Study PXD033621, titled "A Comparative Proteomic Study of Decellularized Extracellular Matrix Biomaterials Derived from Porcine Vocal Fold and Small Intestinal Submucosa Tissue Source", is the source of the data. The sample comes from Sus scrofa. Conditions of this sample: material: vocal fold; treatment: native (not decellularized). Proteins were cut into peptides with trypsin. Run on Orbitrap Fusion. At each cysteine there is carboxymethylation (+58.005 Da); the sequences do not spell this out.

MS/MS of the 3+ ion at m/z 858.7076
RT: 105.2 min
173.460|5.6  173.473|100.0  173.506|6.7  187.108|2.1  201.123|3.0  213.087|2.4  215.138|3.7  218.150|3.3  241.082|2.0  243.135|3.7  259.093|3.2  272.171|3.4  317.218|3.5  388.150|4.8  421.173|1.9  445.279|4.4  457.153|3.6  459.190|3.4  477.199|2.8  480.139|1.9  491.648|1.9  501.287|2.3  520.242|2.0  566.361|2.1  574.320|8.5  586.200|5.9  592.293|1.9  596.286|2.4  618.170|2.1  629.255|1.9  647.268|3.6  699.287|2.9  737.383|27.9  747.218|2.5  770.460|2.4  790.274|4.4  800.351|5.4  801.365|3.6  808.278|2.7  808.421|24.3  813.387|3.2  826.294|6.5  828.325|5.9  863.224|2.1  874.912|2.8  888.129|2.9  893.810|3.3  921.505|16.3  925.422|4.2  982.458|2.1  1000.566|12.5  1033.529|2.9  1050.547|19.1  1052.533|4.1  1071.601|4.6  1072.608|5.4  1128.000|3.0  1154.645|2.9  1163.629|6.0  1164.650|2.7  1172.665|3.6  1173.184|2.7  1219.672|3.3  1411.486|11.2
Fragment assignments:
ion	m/z
y2-NH3	201.123
y2	218.150
b2-H2O	241.082
b2	259.093
y3	317.218
b3-H2O	388.150
int(YEQ)	421.173
y4	445.279
int(PDDE)	457.153
b4-H2O	459.190
b4	477.199
int(YEQV)	520.242
y5	574.320
int(PDDEE)	586.200
b6-H2O	647.268
int(PDDEEI)	699.287
y6	737.383
b7-H2O	808.278
y7	808.421
b7	826.294
y15++	874.912
y8	921.505
y9-NH3	1033.529
y9	1050.547
y10	1163.629
b12	1411.486
Call: EEFASTCPDDEEIELAYEQVAK (confident)
Mods: only the fixed ones
Chemical formula: C110H164N24O45S
Mass error: +0.3 ppm
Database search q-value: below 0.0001
Measured neutral mass: 2573.101 Da
Order taken from the database: F3-A4, S5-C7, P8-E12, A21-K22